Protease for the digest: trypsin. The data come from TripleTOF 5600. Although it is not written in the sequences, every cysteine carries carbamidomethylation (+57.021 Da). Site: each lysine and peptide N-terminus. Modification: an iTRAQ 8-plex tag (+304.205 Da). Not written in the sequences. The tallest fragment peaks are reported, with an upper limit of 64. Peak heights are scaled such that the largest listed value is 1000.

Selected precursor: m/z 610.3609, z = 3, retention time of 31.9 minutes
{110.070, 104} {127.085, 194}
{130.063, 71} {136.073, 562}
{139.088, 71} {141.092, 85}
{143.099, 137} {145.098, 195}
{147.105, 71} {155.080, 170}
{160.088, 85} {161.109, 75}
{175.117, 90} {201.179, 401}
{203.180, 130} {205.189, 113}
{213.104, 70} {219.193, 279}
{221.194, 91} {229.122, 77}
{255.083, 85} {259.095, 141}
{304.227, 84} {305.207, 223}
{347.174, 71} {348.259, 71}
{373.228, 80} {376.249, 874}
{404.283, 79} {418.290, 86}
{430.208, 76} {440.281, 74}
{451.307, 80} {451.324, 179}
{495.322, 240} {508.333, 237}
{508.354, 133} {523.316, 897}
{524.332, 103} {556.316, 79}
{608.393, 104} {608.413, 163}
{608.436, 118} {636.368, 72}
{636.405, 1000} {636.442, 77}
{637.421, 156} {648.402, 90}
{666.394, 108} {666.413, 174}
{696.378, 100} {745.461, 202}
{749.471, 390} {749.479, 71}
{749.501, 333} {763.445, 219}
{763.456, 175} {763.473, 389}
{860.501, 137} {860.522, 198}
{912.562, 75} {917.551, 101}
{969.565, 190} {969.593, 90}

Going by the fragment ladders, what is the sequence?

A neutral mass of 1828.061 Da follows from the precursor at m/z 610.3609 with charge 3+.

Here is the y series, read from the C-terminus and starting from water plus a proton (19.018):
y1 451.324: +432.306 = K(+304.21)
y2 508.333: +57.009 = G
y4 666.413: +158.080 = a mass that would fit A + S, or G + T
y5 763.456: +97.043 = P
y6 860.522: +97.066 = P
y7 917.551: +57.029 = G
Delta (MH+ - last y): 911.52 = an unresolved gap

For the b series, read from the N-terminus and start from a proton (1.007):
b1 376.249: +375.242 = A with the terminal +304.21
b2 523.316: +147.067 = F
b3 636.405: +113.089 = L/I
b4 749.479: +113.074 = L/I
b5 912.562: +163.083 = Y
b6 969.565: +57.003 = G

Putting the steps together: AFLLYGPP(158.080 Da)GK. This is not a full sequence. Leu and Ile weigh the same, so both are written L.

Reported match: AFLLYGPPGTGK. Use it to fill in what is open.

158.080 Da is GT, whose residues add up to 158.069.
Calculated mass 1828.071 Da; observed 1828.061 Da.

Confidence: high
Fragment matches: 636.41 -> b3; 523.32 -> b2; 376.25 -> b1; 136.07 -> imm. Y; 495.32 -> a2; 508.33 -> y2; 745.46 -> y5-H2O; 860.52 -> y6; 969.57 -> b6; 451.32 -> y1; 763.46 -> y5; 666.41 -> y4; 608.41 -> a3; 917.55 -> y7; 648.40 -> y4-H2O; 373.23 -> y5-H2O++; 912.56 -> b5; 348.26 -> a1; 749.48 -> b4